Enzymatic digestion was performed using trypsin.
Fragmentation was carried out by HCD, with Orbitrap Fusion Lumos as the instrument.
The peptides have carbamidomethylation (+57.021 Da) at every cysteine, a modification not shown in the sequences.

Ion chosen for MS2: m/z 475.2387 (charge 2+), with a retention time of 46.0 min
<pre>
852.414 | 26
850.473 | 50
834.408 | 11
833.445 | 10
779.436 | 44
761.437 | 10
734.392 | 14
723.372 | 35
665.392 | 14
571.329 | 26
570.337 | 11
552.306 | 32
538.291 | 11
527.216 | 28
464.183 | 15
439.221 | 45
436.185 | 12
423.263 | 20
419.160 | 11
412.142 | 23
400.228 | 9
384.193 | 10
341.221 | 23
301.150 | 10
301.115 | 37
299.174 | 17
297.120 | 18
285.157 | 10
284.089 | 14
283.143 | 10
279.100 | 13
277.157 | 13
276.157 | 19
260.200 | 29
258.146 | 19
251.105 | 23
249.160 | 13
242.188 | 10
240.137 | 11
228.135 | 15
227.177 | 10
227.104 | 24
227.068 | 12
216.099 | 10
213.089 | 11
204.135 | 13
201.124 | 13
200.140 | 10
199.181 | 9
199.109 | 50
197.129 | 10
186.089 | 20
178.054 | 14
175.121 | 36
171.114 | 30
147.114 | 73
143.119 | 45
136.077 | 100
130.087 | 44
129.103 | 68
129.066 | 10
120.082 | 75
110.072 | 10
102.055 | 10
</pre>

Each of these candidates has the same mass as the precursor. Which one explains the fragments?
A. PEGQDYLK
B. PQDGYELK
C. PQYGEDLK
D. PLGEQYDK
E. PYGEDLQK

A
Count the b and y ions that match: 8 for A, 4 for B, 3 for C, 2 for D and 2 for E.

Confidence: very high
Fragment matches: 102.055: E immonium, 129.103: y1-18, 130.087: y1-17, 136.077: Y immonium, 147.114: y1, 199.109: a2, 227.104: b2, 242.188: y2-18, 260.200: y2, 301.115: GQD internal, 423.263: y3, 464.183: GQDY internal, 527.216: b5, 538.291: y4, 723.372: y6, 834.408: y7-18, 852.414: y7